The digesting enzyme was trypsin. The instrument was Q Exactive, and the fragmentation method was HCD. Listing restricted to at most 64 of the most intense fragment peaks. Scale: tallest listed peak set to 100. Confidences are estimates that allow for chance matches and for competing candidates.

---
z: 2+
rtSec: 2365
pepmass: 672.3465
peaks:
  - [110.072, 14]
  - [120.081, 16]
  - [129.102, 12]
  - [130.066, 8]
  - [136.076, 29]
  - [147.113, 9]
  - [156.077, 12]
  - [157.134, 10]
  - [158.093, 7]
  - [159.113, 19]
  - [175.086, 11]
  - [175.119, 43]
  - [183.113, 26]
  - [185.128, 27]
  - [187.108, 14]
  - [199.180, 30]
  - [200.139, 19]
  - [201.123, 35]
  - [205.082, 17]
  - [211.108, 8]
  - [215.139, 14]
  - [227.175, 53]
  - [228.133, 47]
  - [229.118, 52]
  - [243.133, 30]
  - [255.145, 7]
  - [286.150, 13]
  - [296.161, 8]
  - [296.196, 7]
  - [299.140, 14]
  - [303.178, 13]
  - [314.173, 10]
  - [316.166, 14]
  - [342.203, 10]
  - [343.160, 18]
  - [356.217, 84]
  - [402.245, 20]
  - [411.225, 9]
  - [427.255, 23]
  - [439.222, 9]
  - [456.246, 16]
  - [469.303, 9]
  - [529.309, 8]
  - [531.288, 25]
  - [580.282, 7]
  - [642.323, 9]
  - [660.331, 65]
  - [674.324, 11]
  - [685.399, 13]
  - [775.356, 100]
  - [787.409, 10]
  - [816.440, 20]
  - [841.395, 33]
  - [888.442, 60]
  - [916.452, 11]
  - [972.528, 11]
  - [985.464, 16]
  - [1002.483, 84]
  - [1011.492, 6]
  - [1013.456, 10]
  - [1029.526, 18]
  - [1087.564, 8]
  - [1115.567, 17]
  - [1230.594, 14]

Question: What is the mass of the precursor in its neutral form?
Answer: 1342.678 Da, obtained as 2 × (m/z − 1.00728).

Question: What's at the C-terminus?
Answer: That is arginine (R).

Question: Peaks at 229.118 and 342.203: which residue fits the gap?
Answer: A difference of 113.085 is observed; it matches leucine or isoleucine (L/I), residue mass 113.084.

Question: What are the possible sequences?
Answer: LDINLDEEVQR
Match probability: 99%

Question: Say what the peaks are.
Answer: 158.093 is y1-NH3, 175.119 is y1, 200.139 is internal IN-CO, 201.123 is a2, 211.108 is b2-H2O, 228.133 is internal IN, 229.118 is b2, 286.150 is y2-NH3, 303.178 is y2, 342.203 is b3, 343.160 is internal DIN, 402.245 is y3, 439.222 is b4-NH3, 456.246 is b4, 531.288 is y4, 642.323 is y5-H2O, 660.331 is y5, 775.356 is y6, 888.442 is y7, 985.464 is y8-NH3, 1002.483 is y8, 1115.567 is y9, 1230.594 is y10

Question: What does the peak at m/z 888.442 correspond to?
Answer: For m/z 888.442, the assignment is y7: the last 7 residues (LDEEVQR), charge 1+.

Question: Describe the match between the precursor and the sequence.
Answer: The m/z should be 672.3437 in theory, so the error is +4.2 ppm.

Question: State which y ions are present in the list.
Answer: y1, y2, y3, y4, y5, y6, y7, y8, y9 and y10.